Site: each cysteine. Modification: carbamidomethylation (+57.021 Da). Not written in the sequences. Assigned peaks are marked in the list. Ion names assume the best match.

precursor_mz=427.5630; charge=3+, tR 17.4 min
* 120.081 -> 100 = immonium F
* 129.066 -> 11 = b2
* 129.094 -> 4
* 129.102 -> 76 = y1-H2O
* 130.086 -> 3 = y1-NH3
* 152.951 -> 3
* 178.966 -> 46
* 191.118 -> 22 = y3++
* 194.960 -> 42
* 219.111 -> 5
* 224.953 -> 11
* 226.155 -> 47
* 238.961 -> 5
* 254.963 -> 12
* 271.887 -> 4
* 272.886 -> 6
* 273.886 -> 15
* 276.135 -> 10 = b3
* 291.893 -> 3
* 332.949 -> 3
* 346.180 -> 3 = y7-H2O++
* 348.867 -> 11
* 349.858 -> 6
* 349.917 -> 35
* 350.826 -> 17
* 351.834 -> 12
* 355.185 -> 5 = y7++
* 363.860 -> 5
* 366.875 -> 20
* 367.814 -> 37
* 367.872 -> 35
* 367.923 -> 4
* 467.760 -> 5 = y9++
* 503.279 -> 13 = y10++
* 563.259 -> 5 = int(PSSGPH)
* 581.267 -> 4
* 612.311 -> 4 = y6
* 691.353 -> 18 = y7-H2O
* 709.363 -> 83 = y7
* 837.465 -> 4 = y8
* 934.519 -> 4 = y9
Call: GAFAPKPSSGPHK
Assignment confidence: 99%
Modifications: none; Formula: C58H89N17O16; Matched intensity: 48%; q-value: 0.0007; Termini: one end was not made by the enzyme; Residues whose order the peaks leave open: G1-A2, S8-G10, P11-K13

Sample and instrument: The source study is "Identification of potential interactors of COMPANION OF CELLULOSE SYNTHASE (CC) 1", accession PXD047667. organism=Arabidopsis thaliana. Immunoprecipitation-mass spectrometry to identify proteins interacting with COMPANION OF CELLULOSE SYNTHASE 1 (CC1), a cellulose synthase complex component that maintains cellulose synthesis under salt stress. GFP-CC1 expressed in the cc1cc2 double mutant was pulled down with anti-GFP beads, with the plasma membrane marker GFP-Lti6b as negative control. Recorded for this sample: material: seedlings; time: 10 days growth; medium: liquid half-strength Murashige and Skoog with 1% sucrose; extract: microsomal fraction, anti-GFP immunoprecipitation. Cleaved with trypsin. Recorded with HCD fragmentation (instrument: Q Exactive HF).